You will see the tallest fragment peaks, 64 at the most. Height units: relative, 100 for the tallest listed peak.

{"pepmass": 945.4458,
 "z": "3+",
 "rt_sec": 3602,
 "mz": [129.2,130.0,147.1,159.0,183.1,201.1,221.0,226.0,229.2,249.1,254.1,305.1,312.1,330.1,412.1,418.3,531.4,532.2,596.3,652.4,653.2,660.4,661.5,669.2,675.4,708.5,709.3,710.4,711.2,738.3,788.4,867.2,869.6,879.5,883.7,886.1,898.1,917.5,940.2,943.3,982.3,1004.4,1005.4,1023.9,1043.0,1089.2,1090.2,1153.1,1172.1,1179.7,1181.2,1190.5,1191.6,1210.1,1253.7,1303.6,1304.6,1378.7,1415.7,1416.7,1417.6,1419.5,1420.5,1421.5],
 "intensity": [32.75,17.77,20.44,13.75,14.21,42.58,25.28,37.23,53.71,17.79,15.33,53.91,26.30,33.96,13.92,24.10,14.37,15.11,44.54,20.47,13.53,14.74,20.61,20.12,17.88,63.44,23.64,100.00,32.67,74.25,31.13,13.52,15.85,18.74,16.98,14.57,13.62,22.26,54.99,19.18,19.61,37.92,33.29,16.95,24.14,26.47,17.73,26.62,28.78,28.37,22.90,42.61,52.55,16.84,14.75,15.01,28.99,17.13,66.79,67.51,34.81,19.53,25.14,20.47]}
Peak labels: 147.1 (y1+ +K), 305.1 (y3+ +SA), 418.3 (y4+ +I), 531.4 (y5+ +L), 788.4 (y7+ +EQ), 917.5 (y8+ +E), 1004.4 (y9+ +S), 1190.5 (y10+ +W), 1415.7 (y12+ +PQ), 708.5 (y12++), 1179.7 (y20++), 1303.6 (y22++ +TF), 869.6 (y22+++), 229.2 (b2+ +VE), 330.1 (b3+ +T), 982.3 (b8+), 1304.6 (b11+ +ANH), 1419.5 (b12+ +D), 710.4 (b12++), 1023.9 (b17++), 312.1 (b3-H2O+), 201.1 (a2+), 596.3 (a5+ or y10++), 159.0 (imm W), 1416.7 (y12+ M+1)
Proposed peptide: VETFFKDDANHDPQWSEEQLISAK
Chance of being right: 0.99
Calculated mass: 2833.3195 Da
Precursor mass error: -1.4 ppm
Observed mass: 2833.316 Da

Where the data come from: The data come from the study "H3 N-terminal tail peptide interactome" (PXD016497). Origin (species): Xenopus laevis. Streptavidin beads carrying biotinylated H3.3 tail peptides incubated with interphase or mitotic egg extracts, washed, on-bead trypsin/LysC digestion, C18 StageTip desalting; RSLCnano nanoLC coupled to an Orbitrap Fusion Tribrid; Sequest HF search (Proteome Discoverer). The sample: material: egg extract; extract: biotinylated H3.3 N-terminal tail peptide pull-down, streptavidin beads. Peptides were produced with trypsin as the protease. Fragmented by HCD. MS2 resolution: low (0.5 m/z tolerance).